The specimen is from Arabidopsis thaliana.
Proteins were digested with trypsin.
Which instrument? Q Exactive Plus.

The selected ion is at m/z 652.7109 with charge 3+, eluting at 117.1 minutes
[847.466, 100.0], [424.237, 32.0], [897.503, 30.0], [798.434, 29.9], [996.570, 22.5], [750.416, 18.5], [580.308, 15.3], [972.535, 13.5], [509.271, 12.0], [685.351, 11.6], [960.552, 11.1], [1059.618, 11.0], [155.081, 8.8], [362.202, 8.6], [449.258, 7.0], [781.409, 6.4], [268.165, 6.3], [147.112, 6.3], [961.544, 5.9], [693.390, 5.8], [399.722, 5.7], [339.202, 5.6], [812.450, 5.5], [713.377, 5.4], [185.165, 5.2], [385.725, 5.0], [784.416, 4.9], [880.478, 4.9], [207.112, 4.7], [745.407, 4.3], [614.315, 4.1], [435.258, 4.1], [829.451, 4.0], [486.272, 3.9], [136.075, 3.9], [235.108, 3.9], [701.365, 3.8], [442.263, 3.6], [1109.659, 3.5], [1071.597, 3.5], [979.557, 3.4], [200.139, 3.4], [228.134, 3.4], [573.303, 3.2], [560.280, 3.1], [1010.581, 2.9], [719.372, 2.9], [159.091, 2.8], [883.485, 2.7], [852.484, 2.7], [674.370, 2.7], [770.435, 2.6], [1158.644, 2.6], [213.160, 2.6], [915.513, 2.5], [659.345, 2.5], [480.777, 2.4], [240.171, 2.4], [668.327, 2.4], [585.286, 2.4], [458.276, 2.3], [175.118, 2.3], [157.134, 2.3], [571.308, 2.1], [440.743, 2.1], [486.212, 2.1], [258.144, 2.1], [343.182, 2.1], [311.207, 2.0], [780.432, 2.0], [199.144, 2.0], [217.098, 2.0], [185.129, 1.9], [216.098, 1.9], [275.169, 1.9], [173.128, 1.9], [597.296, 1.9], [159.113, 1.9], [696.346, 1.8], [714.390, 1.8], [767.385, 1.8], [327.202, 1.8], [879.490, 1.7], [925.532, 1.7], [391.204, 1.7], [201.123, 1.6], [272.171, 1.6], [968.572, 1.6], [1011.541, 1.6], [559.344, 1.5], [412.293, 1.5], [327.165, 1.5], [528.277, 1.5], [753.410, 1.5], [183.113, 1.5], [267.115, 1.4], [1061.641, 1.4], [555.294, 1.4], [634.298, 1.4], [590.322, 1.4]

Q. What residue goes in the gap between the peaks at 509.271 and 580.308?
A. The residue mass of alanine (A) is 71.037, which matches the gap of 71.037.

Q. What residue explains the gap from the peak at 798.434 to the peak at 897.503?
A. Observed 99.069, residue mass 99.068, matched to valine (V).

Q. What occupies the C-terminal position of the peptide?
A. Lysine (K).

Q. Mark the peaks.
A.
y1 147.112
y2 275.169
y3 362.202
y4 509.271
y5 580.308
y6 693.390
y7 750.416
y8 847.466
y8++ 424.237
y9 960.552
y9++ 480.777
y10 1059.618
b2 185.129
b4 442.263
b5 571.308
b6 685.351
b6++ 343.182
b7 798.434
b7++ 399.722
b8 897.503
b8++ 449.258
b9 996.570
b10 1109.659
y2-NH3 258.144
y8-H2O 829.451
b6-NH3 668.327
b7-H2O 780.432
b7-NH3 781.409
b7-NH3++ 391.204
b8-H2O 879.490
b8-NH3 880.478
b8-NH3++ 440.743
a2 157.134
a7 770.435
a9 968.572
internal PG 155.081
internal LV-CO 185.165
internal VV 199.144
internal AK 200.139
internal FS-CO 207.112
internal LV 213.160
internal SQ 216.098
internal FS-H2O 217.098
internal NL 228.134
internal FS 235.108
internal LPG 268.165
internal NLV 327.202
internal PGIA 339.202
internal PGIAF 486.272
internal PGIAFS 573.303

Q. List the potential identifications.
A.
  LAKEENLVVLPGIAFSQK [confident]

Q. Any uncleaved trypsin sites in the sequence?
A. Missed after K3; count 1.

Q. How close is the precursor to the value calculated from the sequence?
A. Calculated m/z: 652.7103; error: +0.9 ppm.